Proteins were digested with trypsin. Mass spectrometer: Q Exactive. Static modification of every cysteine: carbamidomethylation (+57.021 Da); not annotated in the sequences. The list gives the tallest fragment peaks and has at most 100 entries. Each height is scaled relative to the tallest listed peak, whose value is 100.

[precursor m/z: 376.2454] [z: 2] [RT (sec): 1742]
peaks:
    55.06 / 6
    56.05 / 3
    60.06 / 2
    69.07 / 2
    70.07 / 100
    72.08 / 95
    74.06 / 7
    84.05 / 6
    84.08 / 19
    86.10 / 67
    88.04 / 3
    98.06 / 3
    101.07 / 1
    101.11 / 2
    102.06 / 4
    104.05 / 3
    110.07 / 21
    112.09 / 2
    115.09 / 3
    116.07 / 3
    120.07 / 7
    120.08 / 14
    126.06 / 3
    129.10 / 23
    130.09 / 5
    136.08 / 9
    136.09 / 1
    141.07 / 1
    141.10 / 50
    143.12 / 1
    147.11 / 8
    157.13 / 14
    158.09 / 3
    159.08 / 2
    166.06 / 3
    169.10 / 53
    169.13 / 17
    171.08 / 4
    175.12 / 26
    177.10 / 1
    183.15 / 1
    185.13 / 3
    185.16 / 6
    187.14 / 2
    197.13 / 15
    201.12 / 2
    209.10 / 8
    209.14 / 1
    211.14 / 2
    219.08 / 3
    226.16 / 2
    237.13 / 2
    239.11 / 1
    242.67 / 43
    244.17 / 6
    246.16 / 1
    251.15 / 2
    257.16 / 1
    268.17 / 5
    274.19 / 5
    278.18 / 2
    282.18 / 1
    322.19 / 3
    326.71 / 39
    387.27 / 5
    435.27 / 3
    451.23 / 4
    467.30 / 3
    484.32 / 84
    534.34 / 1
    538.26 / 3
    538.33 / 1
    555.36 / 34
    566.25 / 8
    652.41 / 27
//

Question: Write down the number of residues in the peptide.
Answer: 7 residues in total.

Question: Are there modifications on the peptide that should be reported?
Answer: Nope.

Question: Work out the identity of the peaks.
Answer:
* 175.12 = y1
* 274.19 = y2
* 387.27 = y3
* 484.32 = y4
* 242.67 = y4++
* 555.36 = y5
* 278.18 = y5++
* 652.41 = y6
* 326.71 = y6++
* 197.13 = b2
* 268.17 = b3
* 158.09 = y1-NH3
* 257.16 = y2-NH3
* 467.30 = y4-NH3
* 538.33 = y5-NH3
* 169.13 = a2
* 141.10 = int(PA-CO)
* 169.10 = int(PA)
* 183.15 = int(PL-CO)
* 211.14 = int(PL)
* 282.18 = int(APL)
* 70.07 = P immonium
* 72.08 = V immonium
* 86.10 = L/I immonium
* 112.09 = R-NH3 immonium

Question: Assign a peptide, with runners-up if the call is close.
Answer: VPAPLVR 0.99

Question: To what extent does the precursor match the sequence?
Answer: The error is +1.4 ppm relative to the theoretical m/z of 376.2449.